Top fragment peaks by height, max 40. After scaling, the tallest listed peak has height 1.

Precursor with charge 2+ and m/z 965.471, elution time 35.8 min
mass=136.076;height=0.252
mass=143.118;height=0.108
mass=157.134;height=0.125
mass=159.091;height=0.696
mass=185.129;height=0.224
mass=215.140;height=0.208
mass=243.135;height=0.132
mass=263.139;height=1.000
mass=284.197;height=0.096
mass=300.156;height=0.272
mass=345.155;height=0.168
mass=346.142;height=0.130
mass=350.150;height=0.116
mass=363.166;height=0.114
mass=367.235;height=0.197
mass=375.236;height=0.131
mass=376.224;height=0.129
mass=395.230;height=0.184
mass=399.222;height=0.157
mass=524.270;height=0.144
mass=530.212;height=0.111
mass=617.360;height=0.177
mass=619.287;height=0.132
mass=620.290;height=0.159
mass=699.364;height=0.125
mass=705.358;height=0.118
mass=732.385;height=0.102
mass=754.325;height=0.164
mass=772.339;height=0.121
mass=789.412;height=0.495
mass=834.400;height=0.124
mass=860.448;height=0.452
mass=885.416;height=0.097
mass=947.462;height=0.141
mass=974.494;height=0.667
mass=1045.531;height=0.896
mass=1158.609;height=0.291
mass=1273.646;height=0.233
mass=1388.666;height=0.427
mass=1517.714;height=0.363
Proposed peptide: ELGLEDDLANAGDELTVR
Assignment confidence: 99%
Mods: none | Chemical formula: C80H132N22O33 | Monoisotopic mass: 1928.9327 Da | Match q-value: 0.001 | Observed mass: 1928.927 Da | Stretches of unproven order: E1-L2, E14-L15, T16-R18
Interpreted peaks: 375.236 (y3+), 617.360 (y5+), 732.385 (y6+), 789.412 (y7+), 860.448 (y8+), 974.494 (y9+), 1045.531 (y10+), 1158.609 (y11+), 1273.646 (y12+), 1388.666 (y13+), 1517.714 (y14+), 243.135 (b2+), 300.156 (b3+), 772.339 (b7+), 885.416 (b8+), 395.230 (b4-H2O+), 524.270 (b5-H2O+), 754.325 (b7-H2O+), 215.140 (a2+), 157.134 (LA-CO internal), 185.129 (LA internal), 284.197 (LGL internal)

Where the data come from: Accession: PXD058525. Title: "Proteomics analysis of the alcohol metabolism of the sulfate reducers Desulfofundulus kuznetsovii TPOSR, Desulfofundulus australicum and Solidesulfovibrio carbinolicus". Sample details: organism: Desulfofundulus kuznetsovii; strain: TPOSR; material: cells; genotype: wild type; treatment: electron donor: butanol; dose: 5 mM; medium: sulfate basal medium with cobalt and vitamin B12; time: mid-exponential phase; setting: 55 °C. Digestion: trypsin. Instrument: Orbitrap Exploris 480, HCD.